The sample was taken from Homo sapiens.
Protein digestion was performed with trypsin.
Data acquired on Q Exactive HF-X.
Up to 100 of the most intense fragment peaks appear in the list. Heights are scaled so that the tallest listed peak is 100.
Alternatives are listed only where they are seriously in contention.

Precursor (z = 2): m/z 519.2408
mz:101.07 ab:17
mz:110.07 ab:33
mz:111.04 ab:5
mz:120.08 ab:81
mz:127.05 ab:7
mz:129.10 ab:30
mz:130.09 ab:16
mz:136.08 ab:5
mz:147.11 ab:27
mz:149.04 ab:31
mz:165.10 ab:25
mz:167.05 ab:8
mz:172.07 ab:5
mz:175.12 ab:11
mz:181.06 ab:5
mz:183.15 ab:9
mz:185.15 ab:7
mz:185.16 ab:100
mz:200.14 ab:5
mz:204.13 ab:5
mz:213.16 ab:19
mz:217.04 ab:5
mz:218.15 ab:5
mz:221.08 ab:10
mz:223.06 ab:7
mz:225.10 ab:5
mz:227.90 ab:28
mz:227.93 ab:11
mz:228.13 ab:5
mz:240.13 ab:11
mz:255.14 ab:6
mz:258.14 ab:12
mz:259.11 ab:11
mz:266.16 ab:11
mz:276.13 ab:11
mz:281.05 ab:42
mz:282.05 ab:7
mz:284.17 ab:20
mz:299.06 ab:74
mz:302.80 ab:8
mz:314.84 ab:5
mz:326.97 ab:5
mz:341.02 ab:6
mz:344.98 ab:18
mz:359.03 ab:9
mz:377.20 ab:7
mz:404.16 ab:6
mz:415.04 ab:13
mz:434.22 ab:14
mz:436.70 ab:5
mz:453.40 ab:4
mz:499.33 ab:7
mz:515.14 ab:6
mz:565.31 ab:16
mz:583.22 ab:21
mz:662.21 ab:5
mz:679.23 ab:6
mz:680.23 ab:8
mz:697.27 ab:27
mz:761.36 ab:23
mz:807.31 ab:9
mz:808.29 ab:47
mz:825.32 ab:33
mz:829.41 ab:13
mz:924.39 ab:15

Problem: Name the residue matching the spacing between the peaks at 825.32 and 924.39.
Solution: The step is 99.07; valine (V) has residue mass 99.07 and matches it.

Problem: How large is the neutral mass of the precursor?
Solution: The m/z less the proton mass (1.00728), all multiplied by 2, is 1036.467 Da.

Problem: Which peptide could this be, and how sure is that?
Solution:
1. IVQNC(+45.99)GTEK, probability 0.99

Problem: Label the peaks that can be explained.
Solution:
147.11	y1
377.20	y3
434.22	y4
583.22	y5
697.27	y6
825.32	y7
924.39	y8
213.16	b2
129.10	y1-H2O
130.09	y1-NH3
258.14	y2-H2O
680.23	y6-NH3
807.31	y7-H2O
808.29	y7-NH3
404.16	y7-H2O++
185.16	a2
101.07	immonium Q

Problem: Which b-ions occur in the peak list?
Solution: b2.

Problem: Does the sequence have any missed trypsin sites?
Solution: None were missed.